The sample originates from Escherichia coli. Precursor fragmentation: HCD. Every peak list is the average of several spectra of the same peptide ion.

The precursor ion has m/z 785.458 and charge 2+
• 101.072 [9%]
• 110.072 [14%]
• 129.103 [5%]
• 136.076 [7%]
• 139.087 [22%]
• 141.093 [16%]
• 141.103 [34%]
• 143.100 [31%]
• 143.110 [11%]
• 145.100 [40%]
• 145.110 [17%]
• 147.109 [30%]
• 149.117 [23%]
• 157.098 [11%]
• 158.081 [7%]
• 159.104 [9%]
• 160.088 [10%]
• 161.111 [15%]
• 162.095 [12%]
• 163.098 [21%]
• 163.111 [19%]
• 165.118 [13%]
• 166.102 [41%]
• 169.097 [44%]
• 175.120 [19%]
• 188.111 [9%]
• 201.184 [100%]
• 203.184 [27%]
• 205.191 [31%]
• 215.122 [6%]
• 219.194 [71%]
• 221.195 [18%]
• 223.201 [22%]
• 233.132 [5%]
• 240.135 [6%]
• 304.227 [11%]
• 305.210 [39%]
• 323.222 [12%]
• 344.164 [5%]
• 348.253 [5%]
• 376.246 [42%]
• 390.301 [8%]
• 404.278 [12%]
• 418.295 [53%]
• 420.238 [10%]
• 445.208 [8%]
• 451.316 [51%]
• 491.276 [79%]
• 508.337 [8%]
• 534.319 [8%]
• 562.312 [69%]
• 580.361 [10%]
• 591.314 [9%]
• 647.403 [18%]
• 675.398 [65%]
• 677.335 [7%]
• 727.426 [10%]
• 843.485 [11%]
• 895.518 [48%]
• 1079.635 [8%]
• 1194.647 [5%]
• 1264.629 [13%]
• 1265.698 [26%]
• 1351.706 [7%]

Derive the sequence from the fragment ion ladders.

The precursor is at m/z 785.458, its charge is 2+, and its neutral mass is 1568.901 Da.

y series (read from the C-terminus; start 19.018, water plus a proton):
y1 451.316: +432.298 = K(+304.21)
y2 580.361: +129.045 = E
y3 727.426: +147.065 = F
y5 895.518: +168.092 = a gap (could be A + P, in either order)
y7 1079.635: +184.117 = a gap (could be A + L/I, in either order)
y8 1194.647: +115.012 = D
Between the last y ion and the whole peptide (MH+): 375.26 = A with the terminal +304.21

In the b series, reading runs from the N-terminus and begins at a proton (1.007):
b1 376.246: +375.239 = A with the terminal +304.21
b2 491.276: +115.030 = D
b3 562.312: +71.036 = A
b4 675.398: +113.086 = L/I
b6 843.485: +168.087 = a gap (could be A + P, in either order)
From the end of the b ladder to the whole peptide (MH+, less water): 708.41 = a stretch of undetermined residues

The steps fix (+304.21)-ADAL(168.087 Da)FEK(+304.21), where a mass stands for residues that they leave open. Leu and Ile weigh the same, so both are written L.

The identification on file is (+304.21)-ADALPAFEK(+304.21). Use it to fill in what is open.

The gap of 168.087 is PA, calculated 168.090.
Whole peptide: calculated 1568.902 Da, measured 1568.901.

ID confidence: 99%
Peak identities: 305.210: whole tag, 348.253: a1, 376.246: b1, 445.208: int(PAFE), 451.316: y1, 491.276: b2, 534.319: a3, 562.312: b3, 580.361: y2, 647.403: a4, 675.398: b4, 727.426: y3, 843.485: b6, 895.518: y5, 1079.635: y7, 1194.647: y8